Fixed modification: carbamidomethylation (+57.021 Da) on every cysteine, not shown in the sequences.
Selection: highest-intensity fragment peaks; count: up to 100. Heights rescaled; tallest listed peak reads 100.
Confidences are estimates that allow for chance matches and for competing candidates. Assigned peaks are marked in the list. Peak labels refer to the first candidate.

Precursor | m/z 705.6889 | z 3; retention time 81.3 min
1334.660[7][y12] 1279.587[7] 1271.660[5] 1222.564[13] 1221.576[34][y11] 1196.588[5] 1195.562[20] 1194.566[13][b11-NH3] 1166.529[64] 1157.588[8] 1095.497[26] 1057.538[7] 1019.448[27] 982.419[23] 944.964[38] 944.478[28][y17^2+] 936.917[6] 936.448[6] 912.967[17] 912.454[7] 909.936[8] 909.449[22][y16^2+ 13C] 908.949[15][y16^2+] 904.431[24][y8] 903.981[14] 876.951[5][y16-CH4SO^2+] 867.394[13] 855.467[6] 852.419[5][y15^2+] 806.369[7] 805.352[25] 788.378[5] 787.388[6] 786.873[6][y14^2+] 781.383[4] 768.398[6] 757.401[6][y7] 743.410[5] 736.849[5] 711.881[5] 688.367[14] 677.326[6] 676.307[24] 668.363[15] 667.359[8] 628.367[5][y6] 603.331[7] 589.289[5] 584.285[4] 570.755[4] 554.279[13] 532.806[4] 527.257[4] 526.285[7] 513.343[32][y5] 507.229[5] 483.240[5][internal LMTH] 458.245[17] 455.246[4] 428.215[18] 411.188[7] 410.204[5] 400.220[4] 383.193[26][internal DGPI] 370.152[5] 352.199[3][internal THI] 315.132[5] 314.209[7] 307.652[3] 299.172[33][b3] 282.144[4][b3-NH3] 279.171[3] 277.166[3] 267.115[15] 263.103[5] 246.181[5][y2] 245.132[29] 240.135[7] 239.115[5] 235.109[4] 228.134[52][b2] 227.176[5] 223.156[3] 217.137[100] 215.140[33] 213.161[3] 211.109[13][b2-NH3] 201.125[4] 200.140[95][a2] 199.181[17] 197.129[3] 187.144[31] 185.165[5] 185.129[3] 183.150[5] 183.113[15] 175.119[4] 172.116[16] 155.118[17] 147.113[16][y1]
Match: NLALMTHITTDM[Oxidation]EDGPIVK - 99%
Elemental formula: C90H151N23O31S2
Calculated mass: 2114.0388 Da
Precursor error: +2.9 ppm
Share of listed intensity explained: 33%
Bond coverage: 12 of 18
Source protein: DNA-directed RNA polymerase III subunit RPC2 (POLR3B, Q9NW08)
Protein positions: 495-513
Taxon: Homo sapiens
Precursor neutral mass: 2114.045 Da
Order not fixed by the main ion series: N1-L2, T6-H7, T9-D11, G15-I17

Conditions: The sample analysed here came from Homo sapiens. Sample conditions: treatment: SP1 motif DNA; method: label-free. Digested with trypsin. Fragmentation mode: HCD.